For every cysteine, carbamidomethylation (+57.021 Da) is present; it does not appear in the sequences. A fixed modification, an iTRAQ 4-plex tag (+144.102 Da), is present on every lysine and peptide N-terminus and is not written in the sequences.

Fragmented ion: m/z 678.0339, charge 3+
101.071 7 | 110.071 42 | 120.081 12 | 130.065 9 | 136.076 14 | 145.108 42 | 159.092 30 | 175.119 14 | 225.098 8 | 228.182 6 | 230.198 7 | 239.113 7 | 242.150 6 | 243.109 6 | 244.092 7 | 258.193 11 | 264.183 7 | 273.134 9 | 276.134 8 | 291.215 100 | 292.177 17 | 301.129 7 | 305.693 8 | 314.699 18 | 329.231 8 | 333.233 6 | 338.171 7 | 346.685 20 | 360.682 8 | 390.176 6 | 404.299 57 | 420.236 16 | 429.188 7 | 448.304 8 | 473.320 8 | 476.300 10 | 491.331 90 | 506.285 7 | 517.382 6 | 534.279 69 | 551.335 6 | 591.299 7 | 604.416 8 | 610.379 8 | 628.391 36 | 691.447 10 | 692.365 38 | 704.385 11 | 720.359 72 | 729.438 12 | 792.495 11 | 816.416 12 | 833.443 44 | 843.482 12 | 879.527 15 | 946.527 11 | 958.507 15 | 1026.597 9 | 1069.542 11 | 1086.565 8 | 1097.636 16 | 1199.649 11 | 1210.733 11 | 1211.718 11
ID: FQNWLLQDNTHSIK, probability 0.99
PTMs: only the fixed ones
Calculated mass: 2031.0781 Da
Cleavages seen: 13 of 13
Source protein: Fibrous sheath-interacting protein 2 (Fsip2, A2ARZ3)
Position in protein: 184-197
Taxon: Mus musculus
Measured neutral mass: 2031.080 Da
Annotation:
101.071 7 <immonium Q> | 110.071 42 <immonium H> | 120.081 12 <immonium F> | 130.065 9 <unknown> | 136.076 14 <unknown> | 145.108 42 <tag ion> | 159.092 30 <immonium W> | 175.119 14 <unknown> | 225.098 8 <int HS> | 228.182 6 <unknown> | 230.198 7 <unknown> | 239.113 7 <int TH> | 242.150 6 <int LQ> | 243.109 6 <int QN> | 244.092 7 <int QD> | 258.193 11 <unknown> | 264.183 7 <a1> | 273.134 9 <int NW-CO> | 276.134 8 <unknown> | 291.215 100 <y1> | 292.177 17 <b1> | 301.129 7 <int NW> | 305.693 8 <y4-H2O^2> | 314.699 18 <y4^2> | 329.231 8 <unknown> | 333.233 6 <unknown> | 338.171 7 <unknown> | 346.685 20 <unknown> | 360.682 8 <unknown> | 390.176 6 <unknown> | 404.299 57 <y2> | 420.236 16 <b2> | 429.188 7 <int QNW> | 448.304 8 <unknown> | 473.320 8 <y3-H2O> | 476.300 10 <unknown> | 491.331 90 <y3> | 506.285 7 <a3> | 517.382 6 <unknown> | 534.279 69 <b3> | 551.335 6 <unknown> | 591.299 7 <unknown> | 604.416 8 <unknown> | 610.379 8 <y4-H2O> | 628.391 36 <y4> | 691.447 10 <unknown> | 692.365 38 <a4> | 704.385 11 <unknown> | 720.359 72 <b4> | 729.438 12 <y5> | 792.495 11 <unknown> | 816.416 12 <b5-NH3> | 833.443 44 <b5> | 843.482 12 <y6> | 879.527 15 <unknown> | 946.527 11 <b6> | 958.507 15 <y7> | 1026.597 9 <unknown> | 1069.542 11 <y8-NH3> | 1086.565 8 <y8> | 1097.636 16 <unknown> | 1199.649 11 <y9> | 1210.733 11 <unknown> | 1211.718 11 <unknown>

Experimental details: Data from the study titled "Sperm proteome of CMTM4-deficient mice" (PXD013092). The sample was obtained from Mus musculus. Sample details: material: sperm; itraq mix: Cmtm4 knockout and wild type. Proteolysis was carried out with trypsin. The mass spectrometer used for acquisition was Q Exactive.